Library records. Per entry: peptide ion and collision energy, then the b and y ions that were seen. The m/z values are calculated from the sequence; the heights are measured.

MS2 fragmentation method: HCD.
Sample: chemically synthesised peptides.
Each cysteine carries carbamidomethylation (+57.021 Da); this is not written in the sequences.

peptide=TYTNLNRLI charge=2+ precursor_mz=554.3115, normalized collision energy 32
- 843.505 | 100.0 = y7
- 742.457 | 35.8 = y6
- 515.330 | 23.6 = y4
- 265.118 | 23.2 = b2
- 628.414 | 21.2 = y5
- 132.102 | 18.8 = y1
- 366.166 | 3.8 = b3
- 401.287 | 3.2 = y3
- 863.437 | 3.0 = b7
- 1006.568 | 2.4 = y8
- 245.186 | 2.1 = y2
- 480.209 | 1.7 = b4
- 593.293 | 1.2 = b5
- 422.256 | 1.1 = y7^2+

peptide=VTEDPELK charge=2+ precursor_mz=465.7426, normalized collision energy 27
- 730.362 | 100.0 = y6
- 831.409 | 94.7 = y7
- 486.292 | 82.0 = y4
- 201.123 | 52.8 = b2
- 601.319 | 27.0 = y5
- 260.197 | 17.1 = y2
- 416.208 | 14.4 = y7^2+
- 147.113 | 5.5 = y1
- 445.193 | 5.3 = b4
- 389.239 | 1.5 = y3
- 671.288 | 1.5 = b6
- 243.650 | 1.3 = y4^2+
- 784.372 | 0.7 = b7
- 330.166 | 0.7 = b3
- 365.685 | 0.4 = y6^2+
- 542.246 | 0.4 = b5

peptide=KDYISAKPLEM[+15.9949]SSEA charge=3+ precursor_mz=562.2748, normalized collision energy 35
- 244.129 | 100.0 = b2
- 520.277 | 50.0 = b4
- 573.314 | 41.2 = b10^2+
- 407.193 | 36.4 = b3
- 678.346 | 33.9 = b6
- 508.792 | 20.0 = b9^2+
- 806.441 | 15.1 = b7
- 607.309 | 14.8 = b5
- 219.098 | 14.7 = y2
- 646.831 | 14.6 = b11^2+
- 452.250 | 9.0 = b8^2+
- 690.347 | 8.3 = b12^2+
- 1145.620 | 4.0 = b10
- 798.385 | 3.9 = b14^2+
- 403.724 | 3.1 = b7^2+
- 306.130 | 3.1 = y3
- 304.158 | 3.0 = b5^2+

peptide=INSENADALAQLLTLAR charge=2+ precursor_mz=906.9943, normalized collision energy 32
- 885.552 | 100.0 = y8
- 1184.700 | 71.1 = y11
- 998.636 | 51.8 = y9
- 1069.673 | 49.1 = y10
- 460.288 | 39.7 = y4
- 814.515 | 38.7 = y7
- 1255.737 | 34.4 = y12
- 1369.780 | 33.9 = y13
- 573.372 | 30.8 = y5
- 228.134 | 28.9 = b2
- 686.456 | 27.1 = y6
- 246.156 | 18.9 = y2
- 175.119 | 18.8 = y1
- 359.240 | 17.4 = y3
- 1585.854 | 16.3 = y15
- 315.166 | 13.9 = b3
- 1498.822 | 9.4 = y14
- 629.289 | 8.2 = b6
- 815.353 | 5.6 = b8
- 444.209 | 4.3 = b4
- 744.316 | 4.3 = b7
- 558.252 | 4.0 = b5
- 1699.897 | 3.0 = y16
- 928.437 | 2.8 = b9
- 1127.533 | 1.6 = b11

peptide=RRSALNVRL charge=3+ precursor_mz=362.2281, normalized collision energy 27
- 501.314 | 100.0 = y4
- 349.706 | 63.6 = b6^2+
- 132.102 | 49.8 = y1
- 399.241 | 34.4 = b7^2+
- 387.271 | 31.1 = y3
- 614.398 | 21.7 = y5
- 200.624 | 16.1 = b3^2+
- 157.108 | 15.6 = b2^2+
- 288.203 | 14.0 = y2
- 685.436 | 12.9 = y6
- 236.143 | 11.6 = b4^2+
- 477.291 | 10.3 = b8^2+
- 698.406 | 9.4 = b6
- 772.468 | 8.9 = y7
- 292.685 | 8.0 = b5^2+

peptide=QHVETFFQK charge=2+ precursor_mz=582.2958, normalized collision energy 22
- 898.467 | 100.0 = y7
- 799.398 | 73.8 = y6
- 266.125 | 49.3 = b2
- 518.267 | 46.2 = y8^2+
- 670.356 | 40.6 = y5
- 147.113 | 28.2 = y1
- 569.308 | 27.1 = y4
- 365.193 | 22.8 = b3
- 422.240 | 18.5 = y3
- 275.171 | 17.1 = y2
- 889.420 | 8.9 = b7
- 1017.479 | 7.5 = b8
- 742.352 | 5.8 = b6
- 445.214 | 4.0 = b7^2+
- 494.236 | 3.3 = b4
- 595.283 | 2.5 = b5
- 509.243 | 2.0 = b8^2+
- 1035.526 | 1.5 = y8

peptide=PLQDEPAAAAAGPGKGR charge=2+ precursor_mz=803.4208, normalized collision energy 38
- 1023.569 | 100.0 = y12
- 784.442 | 19.6 = y9
- 454.230 | 19.5 = b4
- 211.144 | 19.0 = b2
- 1267.639 | 17.6 = y14
- 339.203 | 16.0 = b3
- 1152.612 | 15.4 = y13
- 713.405 | 15.3 = y8
- 855.480 | 14.2 = y10
- 571.331 | 13.0 = y6
- 642.368 | 12.0 = y7
- 926.517 | 11.1 = y11
- 583.272 | 7.1 = b5
- 1395.698 | 6.4 = y15
- 514.310 | 6.3 = y5
- 512.288 | 4.3 = y12^2+
- 232.140 | 4.1 = y2
- 175.119 | 3.1 = y1
- 680.325 | 1.5 = b6
- 360.235 | 1.4 = y3
- 754.894 | 1.2 = y16^2+
- 1508.782 | 1.2 = y16
- 417.257 | 1.1 = y4
- 698.352 | 0.5 = y15^2+
- 893.436 | 0.5 = b9
- 822.399 | 0.4 = b8
- 428.243 | 0.4 = y10^2+

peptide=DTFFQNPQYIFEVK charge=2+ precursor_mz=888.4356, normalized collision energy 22
- 1023.551 | 100.0 = y8
- 1137.594 | 61.1 = y9
- 1265.652 | 33.3 = y10
- 522.292 | 27.3 = y4
- 364.150 | 25.7 = b3
- 753.320 | 25.1 = b6
- 706.864 | 18.9 = y11^2+
- 511.219 | 18.3 = b4
- 780.398 | 17.4 = y12^2+
- 639.277 | 14.5 = b5
- 1412.721 | 14.0 = y11
- 635.376 | 11.1 = y5
- 375.224 | 11.1 = y3
- 246.181 | 10.8 = y2
- 147.113 | 9.1 = y1
- 798.440 | 8.4 = y6
- 1254.579 | 8.2 = b10
- 633.330 | 7.0 = y10^2+
- 1141.495 | 6.5 = b9
- 217.082 | 3.9 = b2
- 926.498 | 3.8 = y7
- 1401.647 | 3.8 = b11
- 1629.758 | 3.1 = b13
- 1530.690 | 2.7 = b12
- 978.432 | 2.6 = b8
- 512.279 | 1.4 = y8^2+
- 1559.789 | 1.4 = y12
- 850.373 | 1.3 = b7
- 830.922 | 1.1 = y13^2+
- 569.301 | 1.0 = y9^2+

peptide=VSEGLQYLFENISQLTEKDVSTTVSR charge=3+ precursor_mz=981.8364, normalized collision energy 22
- 1165.597 | 100.0 = y20^2+
- 1027.524 | 87.3 = y18^2+
- 1166.573 | 84.2 = b10
- 1084.066 | 76.3 = y19^2+
- 1229.627 | 72.2 = y21^2+
- 953.989 | 67.9 = y17^2+
- 889.468 | 50.1 = y16^2+
- 614.314 | 31.7 = b6
- 777.378 | 31.5 = b7
- 890.462 | 30.4 = b8
- 175.119 | 29.5 = y1
- 486.256 | 22.7 = b5
- 373.172 | 13.4 = b4
- 611.817 | 12.6 = y11^2+
- 187.108 | 12.0 = b2

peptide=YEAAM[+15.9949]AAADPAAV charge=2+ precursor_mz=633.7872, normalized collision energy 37
- 189.123 | 100.0 = y2
- 910.361 | 92.7 = b9
- 118.086 | 73.8 = y1
- 653.260 | 64.1 = b6
- 293.113 | 61.0 = b2
- 364.150 | 44.9 = b3
- 724.297 | 41.9 = b7
- 357.213 | 37.0 = y4
- 582.223 | 33.0 = b5
- 435.187 | 23.4 = b4
- 795.334 | 15.4 = b8
- 1078.451 | 7.5 = b11